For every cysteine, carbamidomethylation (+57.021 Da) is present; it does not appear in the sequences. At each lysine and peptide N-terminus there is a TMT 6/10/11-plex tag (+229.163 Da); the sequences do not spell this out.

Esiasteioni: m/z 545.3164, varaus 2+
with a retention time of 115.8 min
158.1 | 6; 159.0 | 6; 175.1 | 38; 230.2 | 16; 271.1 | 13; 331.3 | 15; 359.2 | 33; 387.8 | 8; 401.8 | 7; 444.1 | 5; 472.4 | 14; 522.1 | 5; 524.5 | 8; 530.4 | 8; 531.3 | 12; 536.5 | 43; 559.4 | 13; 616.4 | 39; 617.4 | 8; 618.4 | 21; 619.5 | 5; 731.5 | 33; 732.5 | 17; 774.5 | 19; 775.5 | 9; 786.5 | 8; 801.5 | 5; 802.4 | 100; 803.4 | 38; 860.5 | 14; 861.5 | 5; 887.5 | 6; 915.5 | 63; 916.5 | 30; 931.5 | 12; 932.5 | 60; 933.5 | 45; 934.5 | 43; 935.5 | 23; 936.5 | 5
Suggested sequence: ELSGWLR [99%]
Mods: only the fixed ones | Molecular formula: C47[13C]4H81N12[15N]O13 | Error: +0.1 ppm | Bonds covered: 6 of 6 | From protein: Tight junction protein 2 (TJP2, Q9UDY2) | Neutral mass: 1088.618 Da | Stretches of unproven order: none
Fragment ions:
158.1 | 6 (y1-NH3); 159.0 | 6 (?); 175.1 | 38 (y1); 230.2 | 16 (?); 271.1 | 13 (y2-NH3); 331.3 | 15 (a1); 359.2 | 33 (b1); 387.8 | 8 (?); 401.8 | 7 (?); 444.1 | 5 (?); 472.4 | 14 (b2); 522.1 | 5 (?); 524.5 | 8 (?); 530.4 | 8 (?); 531.3 | 12 (y4 or a3); 536.5 | 43 (p-H2O²⁺); 559.4 | 13 (b3); 616.4 | 39 (b4); 617.4 | 8 (b4 isotope); 618.4 | 21 (y5); 619.5 | 5 (y5 isotope); 731.5 | 33 (y6); 732.5 | 17 (y6 isotope); 774.5 | 19 (a5); 775.5 | 9 (?); 786.5 | 8 (?); 801.5 | 5 (?); 802.4 | 100 (b5); 803.4 | 38 (b5 isotope); 860.5 | 14 (?); 861.5 | 5 (?); 887.5 | 6 (a6); 915.5 | 63 (b6); 916.5 | 30 (b6 isotope); 931.5 | 12 (?); 932.5 | 60 (?); 933.5 | 45 (?); 934.5 | 43 (?); 935.5 | 23 (?); 936.5 | 5 (?)

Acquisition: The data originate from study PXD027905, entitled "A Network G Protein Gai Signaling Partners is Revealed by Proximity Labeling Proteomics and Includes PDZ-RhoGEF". Sampled organism(s): Homo sapiens. Cleavage enzyme: trypsin. MS instrument: Orbitrap Fusion | fragmentation: CID. Fragment masses are of low resolution, good to about 0.5 m/z.